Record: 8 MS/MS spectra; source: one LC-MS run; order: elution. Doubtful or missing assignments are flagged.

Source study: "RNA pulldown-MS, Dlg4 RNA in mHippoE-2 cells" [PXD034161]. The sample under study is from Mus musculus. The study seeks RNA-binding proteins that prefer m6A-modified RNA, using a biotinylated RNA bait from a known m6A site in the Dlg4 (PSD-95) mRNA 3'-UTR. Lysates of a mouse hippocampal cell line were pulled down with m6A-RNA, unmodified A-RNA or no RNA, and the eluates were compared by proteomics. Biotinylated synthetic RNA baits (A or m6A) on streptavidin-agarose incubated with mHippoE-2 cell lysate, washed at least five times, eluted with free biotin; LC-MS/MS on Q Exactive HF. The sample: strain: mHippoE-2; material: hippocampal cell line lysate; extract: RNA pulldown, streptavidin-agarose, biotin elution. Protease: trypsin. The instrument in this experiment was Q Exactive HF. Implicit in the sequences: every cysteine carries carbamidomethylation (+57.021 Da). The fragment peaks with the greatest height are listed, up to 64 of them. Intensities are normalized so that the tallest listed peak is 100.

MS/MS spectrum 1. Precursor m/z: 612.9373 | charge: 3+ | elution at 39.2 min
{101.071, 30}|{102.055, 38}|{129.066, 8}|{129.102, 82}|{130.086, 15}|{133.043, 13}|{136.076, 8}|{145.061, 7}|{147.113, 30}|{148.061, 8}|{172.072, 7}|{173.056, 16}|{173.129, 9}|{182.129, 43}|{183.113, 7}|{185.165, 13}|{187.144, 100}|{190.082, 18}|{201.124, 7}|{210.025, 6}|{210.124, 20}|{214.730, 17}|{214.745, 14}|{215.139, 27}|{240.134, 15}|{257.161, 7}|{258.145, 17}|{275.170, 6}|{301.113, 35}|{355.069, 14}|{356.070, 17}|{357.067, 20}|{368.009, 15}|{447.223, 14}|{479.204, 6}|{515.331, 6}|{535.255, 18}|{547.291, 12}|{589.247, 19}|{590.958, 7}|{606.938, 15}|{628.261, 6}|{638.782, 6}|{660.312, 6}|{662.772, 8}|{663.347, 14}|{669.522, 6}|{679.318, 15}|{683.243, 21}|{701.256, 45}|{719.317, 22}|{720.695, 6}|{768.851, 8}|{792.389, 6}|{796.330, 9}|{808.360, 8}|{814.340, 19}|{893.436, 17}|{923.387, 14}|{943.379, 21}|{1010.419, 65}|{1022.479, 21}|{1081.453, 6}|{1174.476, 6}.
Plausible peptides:
- (pyro)-QVCEDSLETEKMEQK 99%
Explained intensity: 31%
Bond coverage: 7 of 14
Stretches of unproven order: Q1-L7, M12-E13
Marked peaks:
- Imm-Q, 101.07
- Imm-E, 102.06
- y1-H2O, 129.10
- y1-NH3, 130.09
- Imm-C(cam), 133.04
- y1, 147.11
- a2, 183.11
- y2-H2O, 257.16
- y2-NH3, 258.15
- y2, 275.17
- y7²⁺, 447.22
- y4, 535.26
- precursor-H2O³⁺, 606.94
- y11-H2O²⁺, 660.31
- y5, 663.35
- y6, 792.39
- y7, 893.44
- y8, 1022.48

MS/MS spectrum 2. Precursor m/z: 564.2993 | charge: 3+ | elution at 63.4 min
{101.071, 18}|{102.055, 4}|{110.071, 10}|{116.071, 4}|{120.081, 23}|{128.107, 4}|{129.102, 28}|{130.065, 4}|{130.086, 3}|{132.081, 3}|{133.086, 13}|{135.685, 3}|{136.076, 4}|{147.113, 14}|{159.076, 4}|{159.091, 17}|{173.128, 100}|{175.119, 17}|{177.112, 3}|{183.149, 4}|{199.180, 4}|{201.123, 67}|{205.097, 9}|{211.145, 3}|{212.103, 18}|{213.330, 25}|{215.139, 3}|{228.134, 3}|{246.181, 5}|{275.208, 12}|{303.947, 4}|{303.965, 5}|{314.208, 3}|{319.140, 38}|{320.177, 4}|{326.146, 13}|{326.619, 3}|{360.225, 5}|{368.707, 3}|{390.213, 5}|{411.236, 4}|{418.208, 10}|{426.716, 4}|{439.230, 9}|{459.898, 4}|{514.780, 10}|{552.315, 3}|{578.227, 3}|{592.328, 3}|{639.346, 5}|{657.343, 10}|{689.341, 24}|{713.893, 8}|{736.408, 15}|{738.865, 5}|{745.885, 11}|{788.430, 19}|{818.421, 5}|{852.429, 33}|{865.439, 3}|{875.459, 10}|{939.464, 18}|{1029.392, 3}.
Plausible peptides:
- TVLPNNLSPFAM(ox)DKK 99%
Explained intensity: 63%
Bond coverage: 7 of 14
Stretches of unproven order: T1-V2, P4-N6, P9-D13
Marked peaks:
- Imm-F, 120.08
- y1-H2O, 129.10
- y1-NH3, 130.09
- y1, 147.11
- a2, 173.13
- int LP-CO, 183.15
- b2, 201.12
- int LP, 211.15
- int PN, 212.10
- int NL, 228.13
- y2, 275.21
- b3, 314.21
- int PNN, 326.15
- y7-NH3²⁺, 418.21
- y7²⁺, 426.72
- int LPNN, 439.23
- y12³⁺, 459.90
- int PFAM(ox)D, 578.23
- b6, 639.35
- y12-CH4SO²⁺, 657.34
- y12²⁺, 689.34
- y13-CH4SO²⁺, 713.89
- y13²⁺, 745.89
- y7-CH4SO, 788.43
- y7, 852.43
- y8-CH4SO, 875.46
- y8, 939.46

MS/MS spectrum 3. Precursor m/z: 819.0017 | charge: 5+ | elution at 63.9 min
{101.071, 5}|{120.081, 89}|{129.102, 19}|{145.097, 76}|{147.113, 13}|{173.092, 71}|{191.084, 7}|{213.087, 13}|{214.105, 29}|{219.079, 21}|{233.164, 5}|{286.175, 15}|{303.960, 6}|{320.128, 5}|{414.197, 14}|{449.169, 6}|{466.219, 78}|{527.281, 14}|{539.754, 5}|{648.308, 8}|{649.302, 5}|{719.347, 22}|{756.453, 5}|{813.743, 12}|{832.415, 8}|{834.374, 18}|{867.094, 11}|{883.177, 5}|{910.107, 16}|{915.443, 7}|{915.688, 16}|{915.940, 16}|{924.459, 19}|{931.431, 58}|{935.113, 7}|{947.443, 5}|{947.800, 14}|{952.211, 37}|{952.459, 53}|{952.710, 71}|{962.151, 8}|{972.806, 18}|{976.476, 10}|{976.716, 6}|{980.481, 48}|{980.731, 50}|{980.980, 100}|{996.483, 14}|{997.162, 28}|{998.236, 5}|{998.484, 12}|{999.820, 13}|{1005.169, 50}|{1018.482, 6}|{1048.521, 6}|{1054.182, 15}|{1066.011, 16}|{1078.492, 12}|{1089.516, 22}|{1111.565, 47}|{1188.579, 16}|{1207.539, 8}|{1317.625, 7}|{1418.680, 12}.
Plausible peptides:
- TALFENDKNAAIENDSVKPTRPSSNAIEFPDANCAGVK 90%
Explained intensity: 52%
Bond coverage: 14 of 37
Stretches of unproven order: T1-A2, F4-A10, E13-K18, P19-A26, N33-V37
Marked peaks:
- Imm-F, 120.08
- y1-H2O, 129.10
- a2, 145.10
- y1, 147.11
- b2, 173.09
- int PD, 213.09
- b3, 286.18
- y9²⁺, 466.22
- y10²⁺, 539.75
- y6, 648.31
- y7, 719.35
- y8, 834.37
- b26³⁺, 924.46
- y9, 931.43
- y26³⁺, 935.11
- b27³⁺, 962.15
- y27³⁺, 972.81
- b18²⁺, 980.98
- y28³⁺, 996.48
- b28³⁺, 1005.17
- b29³⁺, 1054.18
- y20²⁺, 1066.01
- y10, 1078.49
- y11, 1207.54
Probable second peptide in the scan: M(ox)ATEVAADALGEEWK/2 at m/z 818.88, with b2 219.08, b3 320.13, b4 449.17, y7 832.42, y8 947.44, y9 1018.48, y10 1089.52, y11 1188.58, y12 1317.63, y13 1418.68

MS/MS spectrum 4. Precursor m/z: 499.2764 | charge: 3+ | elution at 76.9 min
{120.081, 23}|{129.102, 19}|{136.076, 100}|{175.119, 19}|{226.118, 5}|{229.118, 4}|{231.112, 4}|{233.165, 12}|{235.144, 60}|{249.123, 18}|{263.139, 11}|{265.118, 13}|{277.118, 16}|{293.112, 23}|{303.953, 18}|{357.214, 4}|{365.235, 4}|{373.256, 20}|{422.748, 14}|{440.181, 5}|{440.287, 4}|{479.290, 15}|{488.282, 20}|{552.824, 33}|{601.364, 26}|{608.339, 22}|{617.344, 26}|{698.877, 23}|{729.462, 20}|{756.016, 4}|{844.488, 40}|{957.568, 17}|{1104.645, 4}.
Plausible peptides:
- VYEFLDKLDVVR 99%
Explained intensity: 90%
Bond coverage: 10 of 11
Stretches of unproven order: none
Marked peaks:
- Imm-F, 120.08
- Imm-Y, 136.08
- y1, 175.12
- int LD, 229.12
- a2, 235.14
- int EF-CO, 249.12
- b2, 263.14
- int YE-CO, 265.12
- int EF, 277.12
- int YE, 293.11
- int LDK, 357.21
- y6²⁺, 365.24
- y3, 373.26
- y7²⁺, 422.75
- int YEF, 440.18
- y8²⁺, 479.29
- y4, 488.28
- y9²⁺, 552.82
- y5, 601.36
- y10-H2O²⁺, 608.34
- y10²⁺, 617.34
- y11²⁺, 698.88
- y6, 729.46
- y7, 844.49
- y8, 957.57
- y9, 1104.65

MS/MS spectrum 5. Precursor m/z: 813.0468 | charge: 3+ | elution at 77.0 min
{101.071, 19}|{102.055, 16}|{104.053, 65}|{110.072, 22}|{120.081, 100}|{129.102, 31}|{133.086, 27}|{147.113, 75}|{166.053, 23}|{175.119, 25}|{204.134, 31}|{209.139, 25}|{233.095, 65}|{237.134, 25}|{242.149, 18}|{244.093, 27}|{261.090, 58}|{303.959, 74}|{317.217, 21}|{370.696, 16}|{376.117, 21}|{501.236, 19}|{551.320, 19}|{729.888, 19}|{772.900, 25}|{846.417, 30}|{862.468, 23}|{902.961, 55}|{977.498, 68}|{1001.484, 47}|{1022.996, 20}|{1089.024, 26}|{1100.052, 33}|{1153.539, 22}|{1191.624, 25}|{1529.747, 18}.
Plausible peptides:
- MEDQELM(ox)SPEHTLETVSFLGK 99%
Explained intensity: 63%
Bond coverage: 10 of 20
Stretches of unproven order: Q4-E5, S8-V16, S17-F18
Marked peaks:
- Imm-Q, 101.07
- Imm-E, 102.06
- Imm-M, 104.05
- Imm-H, 110.07
- Imm-F, 120.08
- y1-H2O, 129.10
- y1, 147.11
- y2, 204.13
- a2, 233.10
- int DQ, 244.09
- b2, 261.09
- y3, 317.22
- b3, 376.12
- y5, 551.32
- y14²⁺, 772.90
- y15²⁺, 846.42
- y8-H2O, 862.47
- y16²⁺, 902.96
- y18-NH3²⁺, 1023.00
- y19²⁺, 1089.02
- y20²⁺, 1153.54

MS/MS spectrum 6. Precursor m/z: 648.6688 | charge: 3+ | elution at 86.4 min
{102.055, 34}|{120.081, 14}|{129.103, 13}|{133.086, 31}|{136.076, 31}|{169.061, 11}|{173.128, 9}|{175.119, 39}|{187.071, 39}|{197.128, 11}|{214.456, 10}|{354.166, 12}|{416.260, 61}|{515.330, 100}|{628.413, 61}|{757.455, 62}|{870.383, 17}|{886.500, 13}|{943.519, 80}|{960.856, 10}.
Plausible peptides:
- QLEESVDSLGEELVQLR 90%
Explained intensity: 81%
Bond coverage: 7 of 16
Stretches of unproven order: Q1-L9, Q15-L16
Marked peaks:
- Imm-E, 102.06
- int GE-H2O, 169.06
- y1, 175.12
- int GE, 187.07
- b3-NH3, 354.17
- y3, 416.26
- y4, 515.33
- y5, 628.41
- y6, 757.46
- b8-H2O, 870.38
- y7, 886.50
- y8, 943.52

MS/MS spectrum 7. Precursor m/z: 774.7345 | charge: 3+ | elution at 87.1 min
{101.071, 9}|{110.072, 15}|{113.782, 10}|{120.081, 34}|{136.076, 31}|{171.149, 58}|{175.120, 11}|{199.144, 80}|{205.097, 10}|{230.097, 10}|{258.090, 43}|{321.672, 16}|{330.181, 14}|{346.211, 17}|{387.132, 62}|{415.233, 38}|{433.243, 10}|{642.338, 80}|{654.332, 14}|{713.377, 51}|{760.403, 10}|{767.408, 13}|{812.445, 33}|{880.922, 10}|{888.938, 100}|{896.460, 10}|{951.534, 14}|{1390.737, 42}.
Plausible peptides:
- VVFSIPCEPNLDALIQNQHK 90%
Explained intensity: 67%
Bond coverage: 9 of 19
Stretches of unproven order: P6-C7, P9-D12, A13-L14, Q16-K20
Marked peaks:
- Imm-Q, 101.07
- Imm-H, 110.07
- Imm-F, 120.08
- a2, 171.15
- b2, 199.14
- int PC-CO, 230.10
- int PC, 258.09
- b3, 346.21
- int PCE, 387.13
- b4-H2O, 415.23
- b4, 433.24
- y5, 654.33
- y13²⁺, 760.40
- y6, 767.41
- y15²⁺, 888.94
- y8, 951.53
- y12, 1390.74

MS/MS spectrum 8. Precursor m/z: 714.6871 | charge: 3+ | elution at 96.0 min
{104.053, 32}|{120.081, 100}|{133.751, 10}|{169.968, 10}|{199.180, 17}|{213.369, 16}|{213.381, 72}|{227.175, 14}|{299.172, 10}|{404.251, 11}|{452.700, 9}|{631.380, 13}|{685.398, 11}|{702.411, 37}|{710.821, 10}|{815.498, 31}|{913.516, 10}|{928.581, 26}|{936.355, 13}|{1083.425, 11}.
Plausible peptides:
- ETNSM(ox)VEEFMLLANISVAK 80%
- ETNSMVEEFM(ox)LLANISVAK 10%
These differ only in where the modification sits.
Marked peaks (first sequence):
- Imm-M, 104.05
- Imm-F, 120.08
- int LL-CO, 199.18
- int LL, 227.18
- int LAN, 299.17
- y4, 404.25
- y6, 631.38
- y7-NH3, 685.40
- y7, 702.41
- y8, 815.50
- y9, 928.58
- b8, 936.36
- b9, 1083.43